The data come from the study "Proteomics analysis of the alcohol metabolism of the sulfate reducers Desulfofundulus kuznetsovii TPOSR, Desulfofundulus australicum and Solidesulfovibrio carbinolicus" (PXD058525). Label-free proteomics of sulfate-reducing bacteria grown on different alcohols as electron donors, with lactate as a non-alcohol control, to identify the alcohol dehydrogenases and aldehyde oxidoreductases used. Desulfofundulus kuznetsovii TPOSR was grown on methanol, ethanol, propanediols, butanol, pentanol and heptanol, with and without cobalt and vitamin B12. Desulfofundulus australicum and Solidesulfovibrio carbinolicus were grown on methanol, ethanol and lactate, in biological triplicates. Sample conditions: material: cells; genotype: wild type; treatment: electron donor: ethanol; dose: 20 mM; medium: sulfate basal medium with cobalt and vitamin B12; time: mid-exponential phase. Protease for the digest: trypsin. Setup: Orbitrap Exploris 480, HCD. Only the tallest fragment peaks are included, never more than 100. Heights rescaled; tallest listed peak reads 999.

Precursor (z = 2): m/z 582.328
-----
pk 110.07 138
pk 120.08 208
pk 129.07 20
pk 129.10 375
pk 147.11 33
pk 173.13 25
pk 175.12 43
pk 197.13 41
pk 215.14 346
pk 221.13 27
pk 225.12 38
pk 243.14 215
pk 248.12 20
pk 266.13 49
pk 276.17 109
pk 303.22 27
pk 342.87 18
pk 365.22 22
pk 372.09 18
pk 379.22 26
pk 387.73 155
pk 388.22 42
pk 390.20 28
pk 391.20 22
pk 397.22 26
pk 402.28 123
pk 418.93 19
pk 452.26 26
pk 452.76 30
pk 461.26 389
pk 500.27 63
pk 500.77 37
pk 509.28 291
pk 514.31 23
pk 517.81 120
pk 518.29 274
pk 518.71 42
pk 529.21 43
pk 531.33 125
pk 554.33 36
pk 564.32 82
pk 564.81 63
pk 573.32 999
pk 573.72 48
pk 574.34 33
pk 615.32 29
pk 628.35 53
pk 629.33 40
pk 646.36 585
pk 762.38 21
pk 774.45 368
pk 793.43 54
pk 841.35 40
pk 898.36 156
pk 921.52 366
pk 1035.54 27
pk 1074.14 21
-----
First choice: ELFKDEVRK (very strong)
Mods: none; Formula: C52H86N14O16; Explained intensity: 77%; Bond coverage: 8 of 8; Protein: GMP synthase [glutamine-hydrolyzing] (guaA, A0A4P6HKK7); Location: 369-377; Observed mass: 1162.641 Da
Fragment matches:
* 573.32 = prec-H2O 2+
* 646.36 = y5
* 461.26 = y7 2+
* 129.10 = y1-H2O
* 774.45 = y6
* 921.52 = y7
* 215.14 = a2
* 509.28 = b8 2+
* 243.14 = b2
* 120.08 = imm. F
* 387.73 = y6 2+
* 531.33 = y4
* 402.28 = y3
* 517.81 = y8 2+
* 276.17 = int FK
* 500.27 = b8-H2O 2+
* 628.35 = y5-H2O
* 629.33 = y5-NH3
* 225.12 = b2-H2O
* 147.11 = y1
* 615.32 = b5-H2O
* 390.20 = b3
* 303.22 = y2
* 452.26 = y7-H2O 2+
* 379.22 = y6-NH3 2+
* 391.20 = int FKD